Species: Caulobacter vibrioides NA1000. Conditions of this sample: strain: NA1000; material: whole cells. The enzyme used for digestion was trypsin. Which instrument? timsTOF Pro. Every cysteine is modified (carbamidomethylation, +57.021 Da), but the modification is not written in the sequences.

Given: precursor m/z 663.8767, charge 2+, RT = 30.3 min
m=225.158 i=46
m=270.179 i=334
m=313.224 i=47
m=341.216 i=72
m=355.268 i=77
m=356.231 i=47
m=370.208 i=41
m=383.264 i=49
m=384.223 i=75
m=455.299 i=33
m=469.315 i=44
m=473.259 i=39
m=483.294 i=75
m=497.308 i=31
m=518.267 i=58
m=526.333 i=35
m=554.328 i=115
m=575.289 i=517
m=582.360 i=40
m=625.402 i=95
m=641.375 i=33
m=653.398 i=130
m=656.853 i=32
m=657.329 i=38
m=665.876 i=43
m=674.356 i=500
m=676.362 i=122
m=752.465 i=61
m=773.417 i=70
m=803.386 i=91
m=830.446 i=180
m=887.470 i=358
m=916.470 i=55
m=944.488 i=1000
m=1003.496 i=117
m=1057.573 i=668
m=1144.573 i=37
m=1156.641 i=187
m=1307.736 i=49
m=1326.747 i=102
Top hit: VAVLGGGVVGSNAAR 0.99
PTMs: none
Chemical formula: C56H99N19O18
Mass error: -2.0 ppm
Matched intensity: 82%
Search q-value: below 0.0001
Observed mass: 1325.739 Da
What each peak is: 270.179 = b3; 341.216 = internal AVLG; 355.268 = a4; 383.264 = b4; 469.315 = a6; 497.308 = b6; 518.267 = y5; 526.333 = a7; 554.328 = b7; 575.289 = y6; 625.402 = a8; 653.398 = b8; 657.329 = y7-NH3; 674.356 = y7; 752.465 = b9; 773.417 = y8; 830.446 = y9; 887.470 = y10; 944.488 = y11; 1057.573 = y12; 1156.641 = y13; 1326.747 = p